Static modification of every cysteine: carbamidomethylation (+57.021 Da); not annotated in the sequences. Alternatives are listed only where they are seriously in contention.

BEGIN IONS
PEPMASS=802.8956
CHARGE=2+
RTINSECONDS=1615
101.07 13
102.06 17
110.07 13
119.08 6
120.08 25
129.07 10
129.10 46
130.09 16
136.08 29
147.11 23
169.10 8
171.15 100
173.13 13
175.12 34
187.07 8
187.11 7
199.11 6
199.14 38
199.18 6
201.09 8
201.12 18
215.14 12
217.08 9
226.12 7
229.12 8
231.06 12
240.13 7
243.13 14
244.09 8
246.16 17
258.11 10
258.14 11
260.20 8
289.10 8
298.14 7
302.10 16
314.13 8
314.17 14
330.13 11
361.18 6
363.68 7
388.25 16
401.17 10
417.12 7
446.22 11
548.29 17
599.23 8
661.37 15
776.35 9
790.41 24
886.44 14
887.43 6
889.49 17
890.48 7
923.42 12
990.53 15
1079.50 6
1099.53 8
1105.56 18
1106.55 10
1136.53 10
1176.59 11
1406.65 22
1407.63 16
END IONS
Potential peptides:
1. VVDDADTVELCGALK, probability 99%
PTMs: only the fixed ones
Precursor mass error: +0.2 ppm
Intensity explained: 50%
Observed mass: 1603.777 Da
Residues whose order the peaks leave open: G12-A13
Fragment matches:
mz,ion
147.11,y1
260.20,y2
388.25,y4
548.29,y5
661.37,y6
790.41,y7
889.49,y8
990.53,y9
1105.56,y10
1176.59,y11
1406.65,y13
199.14,b2
314.17,b3
129.10,y1-H2O
130.09,y1-NH3
171.15,a2
289.10,internal CGA
302.10,internal DDA
330.13,internal VDD
401.17,internal VDDA
417.12,internal DDAD
102.06,Imm-E

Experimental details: Species sampled: Homo sapiens. Experimental condition: run type: fraction series; material: post-mortem brain tissue; clinical group: dementia; fraction: ERLIC fraction 12. Fragmentation | HCD.